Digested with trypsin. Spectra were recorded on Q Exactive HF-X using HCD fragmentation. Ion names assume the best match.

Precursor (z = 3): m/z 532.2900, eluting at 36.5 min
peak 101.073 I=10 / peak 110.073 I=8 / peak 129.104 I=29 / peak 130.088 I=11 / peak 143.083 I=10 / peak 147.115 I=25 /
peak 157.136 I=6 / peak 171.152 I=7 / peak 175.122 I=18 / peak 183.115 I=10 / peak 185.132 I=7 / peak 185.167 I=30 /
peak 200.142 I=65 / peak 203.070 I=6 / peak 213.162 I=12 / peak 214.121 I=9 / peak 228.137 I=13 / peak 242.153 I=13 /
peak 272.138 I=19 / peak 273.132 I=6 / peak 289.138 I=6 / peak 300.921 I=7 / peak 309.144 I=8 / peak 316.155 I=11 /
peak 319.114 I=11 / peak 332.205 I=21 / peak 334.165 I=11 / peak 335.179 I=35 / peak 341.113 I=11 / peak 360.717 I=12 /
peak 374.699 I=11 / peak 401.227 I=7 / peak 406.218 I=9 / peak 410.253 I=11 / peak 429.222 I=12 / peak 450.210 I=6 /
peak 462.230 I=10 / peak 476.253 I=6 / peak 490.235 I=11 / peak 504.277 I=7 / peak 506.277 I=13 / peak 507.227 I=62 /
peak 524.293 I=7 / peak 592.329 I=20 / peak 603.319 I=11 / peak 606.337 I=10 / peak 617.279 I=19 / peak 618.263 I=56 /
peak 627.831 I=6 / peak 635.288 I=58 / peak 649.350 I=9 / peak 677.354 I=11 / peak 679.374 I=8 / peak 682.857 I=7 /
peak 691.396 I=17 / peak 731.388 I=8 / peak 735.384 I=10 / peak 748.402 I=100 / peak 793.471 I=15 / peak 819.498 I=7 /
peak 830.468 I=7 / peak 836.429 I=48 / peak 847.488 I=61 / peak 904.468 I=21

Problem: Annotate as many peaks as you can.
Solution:
m/z 147.12: y(1)+
m/z 335.18: y(3)+
m/z 450.21: y(4)+
m/z 507.23: y(5)+
m/z 635.29: y(6)+
m/z 904.47: y(9)+
m/z 627.83: y(12)++
m/z 748.40: y(14)++
m/z 213.16: b(2)+
m/z 592.33: b(5)+
m/z 691.40: b(6)+
m/z 847.49: b(8)+
m/z 129.10: y(1)-H2O+
m/z 130.09: y(1)-NH3+
m/z 617.28: y(6)-H2O+
m/z 618.26: y(6)-NH3+
m/z 309.14: y(6)-H2O++
m/z 682.86: y(13)-H2O++
m/z 731.39: b(7)-NH3+
m/z 830.47: b(8)-NH3+
m/z 185.17: a(2)+
m/z 819.50: a(8)+
m/z 214.12: int. NV
m/z 242.15: int. LQ
m/z 101.07: Q immonium
m/z 110.07: H immonium

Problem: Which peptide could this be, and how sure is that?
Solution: VLQHNVGVIQGDGMK
Est. probability: 0.99

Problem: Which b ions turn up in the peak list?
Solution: b2, b5, b6 and b8.

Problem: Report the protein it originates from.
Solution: Nicotinamide phosphoribosyltransferase (KII88_01170, A0AB35FX74, Leuconostoc gelidum), residues 324 to 338 (shared; other genes: 3).